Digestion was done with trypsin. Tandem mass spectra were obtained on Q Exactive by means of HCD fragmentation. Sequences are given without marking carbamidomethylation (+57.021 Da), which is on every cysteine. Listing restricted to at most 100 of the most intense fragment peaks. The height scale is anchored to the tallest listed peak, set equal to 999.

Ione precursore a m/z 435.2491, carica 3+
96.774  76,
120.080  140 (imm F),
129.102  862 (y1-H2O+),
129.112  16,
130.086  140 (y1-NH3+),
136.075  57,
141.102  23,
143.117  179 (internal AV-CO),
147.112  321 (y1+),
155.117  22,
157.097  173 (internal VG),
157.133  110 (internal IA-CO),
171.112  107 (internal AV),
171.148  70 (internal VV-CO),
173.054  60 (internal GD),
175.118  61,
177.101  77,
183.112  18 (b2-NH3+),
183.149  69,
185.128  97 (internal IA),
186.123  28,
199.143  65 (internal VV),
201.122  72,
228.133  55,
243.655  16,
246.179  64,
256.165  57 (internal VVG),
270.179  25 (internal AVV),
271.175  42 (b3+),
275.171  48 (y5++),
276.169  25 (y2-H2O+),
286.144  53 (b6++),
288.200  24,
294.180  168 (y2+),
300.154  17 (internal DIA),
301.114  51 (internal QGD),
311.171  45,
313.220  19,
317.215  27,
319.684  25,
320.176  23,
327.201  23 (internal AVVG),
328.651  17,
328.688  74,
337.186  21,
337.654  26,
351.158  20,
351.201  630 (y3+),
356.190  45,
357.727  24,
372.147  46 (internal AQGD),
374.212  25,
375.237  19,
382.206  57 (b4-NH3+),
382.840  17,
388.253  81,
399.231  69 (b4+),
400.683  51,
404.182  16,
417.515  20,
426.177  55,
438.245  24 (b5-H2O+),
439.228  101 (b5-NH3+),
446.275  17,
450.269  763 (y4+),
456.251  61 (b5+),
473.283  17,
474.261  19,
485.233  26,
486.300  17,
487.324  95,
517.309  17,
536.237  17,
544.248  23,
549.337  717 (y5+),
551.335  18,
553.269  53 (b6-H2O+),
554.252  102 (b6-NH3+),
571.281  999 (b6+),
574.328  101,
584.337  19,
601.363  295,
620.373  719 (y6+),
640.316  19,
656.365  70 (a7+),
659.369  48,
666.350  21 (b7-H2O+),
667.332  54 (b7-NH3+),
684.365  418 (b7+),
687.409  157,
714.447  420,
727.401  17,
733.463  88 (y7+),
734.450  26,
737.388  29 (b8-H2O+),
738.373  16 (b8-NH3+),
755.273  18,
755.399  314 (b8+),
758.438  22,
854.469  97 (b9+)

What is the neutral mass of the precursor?
Result 1302.725 Da; calc: (m/z − 1.00728) × 3.

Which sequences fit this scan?
KAAQGDIAVVGFK (99%)

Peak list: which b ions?
b3, b4, b5, b6, b7, b8 and b9.

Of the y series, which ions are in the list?
y1, y2, y3, y4, y5, y6 and y7.

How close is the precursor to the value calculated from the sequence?
The mass error is -3.2 ppm, as the calculated m/z is 435.2505.

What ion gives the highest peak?
m/z 571.281 is identified as b6+, representing the first 6 residues (KAAQGD), charge 1+.